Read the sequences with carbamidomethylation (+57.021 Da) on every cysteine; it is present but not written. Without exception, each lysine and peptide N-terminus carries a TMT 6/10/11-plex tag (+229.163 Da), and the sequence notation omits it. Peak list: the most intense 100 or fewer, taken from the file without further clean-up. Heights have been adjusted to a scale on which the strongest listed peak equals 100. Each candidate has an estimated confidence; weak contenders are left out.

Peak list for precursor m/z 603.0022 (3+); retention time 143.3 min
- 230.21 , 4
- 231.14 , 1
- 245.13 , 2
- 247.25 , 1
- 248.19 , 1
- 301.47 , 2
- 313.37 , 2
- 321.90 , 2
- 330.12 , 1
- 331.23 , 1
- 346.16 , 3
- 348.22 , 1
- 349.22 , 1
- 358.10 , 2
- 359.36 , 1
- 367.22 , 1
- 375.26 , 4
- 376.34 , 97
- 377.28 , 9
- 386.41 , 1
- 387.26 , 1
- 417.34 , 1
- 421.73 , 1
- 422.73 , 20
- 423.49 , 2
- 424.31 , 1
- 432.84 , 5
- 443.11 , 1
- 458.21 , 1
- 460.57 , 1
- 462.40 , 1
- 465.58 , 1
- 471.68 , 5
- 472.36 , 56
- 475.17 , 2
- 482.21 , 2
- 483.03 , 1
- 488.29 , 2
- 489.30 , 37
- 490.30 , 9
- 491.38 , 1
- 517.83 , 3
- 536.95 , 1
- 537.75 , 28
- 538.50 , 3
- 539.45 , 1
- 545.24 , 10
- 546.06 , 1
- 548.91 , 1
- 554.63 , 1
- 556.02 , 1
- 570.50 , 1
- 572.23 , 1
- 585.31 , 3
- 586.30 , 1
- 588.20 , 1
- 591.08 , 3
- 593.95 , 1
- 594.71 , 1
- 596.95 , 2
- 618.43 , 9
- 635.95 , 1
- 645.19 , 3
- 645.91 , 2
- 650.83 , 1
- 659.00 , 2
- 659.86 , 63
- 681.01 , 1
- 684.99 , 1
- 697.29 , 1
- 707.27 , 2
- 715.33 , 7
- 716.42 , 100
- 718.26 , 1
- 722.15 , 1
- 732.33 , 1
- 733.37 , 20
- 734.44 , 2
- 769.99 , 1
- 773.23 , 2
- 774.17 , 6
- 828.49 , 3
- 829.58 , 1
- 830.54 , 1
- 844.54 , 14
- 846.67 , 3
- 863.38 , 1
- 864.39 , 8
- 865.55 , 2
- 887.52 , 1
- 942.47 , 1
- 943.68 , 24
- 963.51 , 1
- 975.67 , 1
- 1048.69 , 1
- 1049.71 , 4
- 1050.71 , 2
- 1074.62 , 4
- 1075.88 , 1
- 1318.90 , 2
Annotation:
- 376.34: y1
- 489.30: y2
- 618.43: y3
- 733.37: y4
- 864.39: y5
- 432.84: y5(2+)
- 482.21: y6(2+)
- 517.83: y7(2+)
- 545.24: b3
- 844.54: b6
- 422.73: b6(2+)
- 943.68: b7
- 472.36: b7(2+)
- 1074.62: b8
- 537.75: b8(2+)
- 659.86: b10(2+)
- 716.42: b11(2+)
- 715.33: y4-H2O
- 377.28: y1 13C
- 490.30: y2 13C
- 546.06: b3 13C
- 734.44: y4 13C
- 865.55: y5 13C
Peptide: APFPMAVMDQ[Deamidated]LK
Conf.: 99%
PTMs: deamidation on Q10
Theoretical neutral mass: 1805.9825 Da
Error: +1.2 ppm
Backbone bonds with an ion: 8 of 11
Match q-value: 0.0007
Protein's organism: Paratrimastix pyriformis
Measured neutral mass: 1805.985 Da

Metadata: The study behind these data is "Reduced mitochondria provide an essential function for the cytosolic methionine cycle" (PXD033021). Taxon: Paratrimastix pyriformis. Differential centrifugation fractions (9 pellets plus cytosol); SP3 trypsin digestion; TMT10plex labelling; pooled and high-pH reversed-phase fractionated into 8 fractions; nanoLC on 50 cm EASY-Spray column, Orbitrap Fusion SPS-MS3. Recorded for this sample: material: cells; tmt channels: differential centrifugation subcellular fractions (LOPIT). Proteolysis was carried out with trypsin. Acquisition details: instrument Orbitrap Fusion, fragmentation CID. Fragment m/z values are accurate only to about 0.5.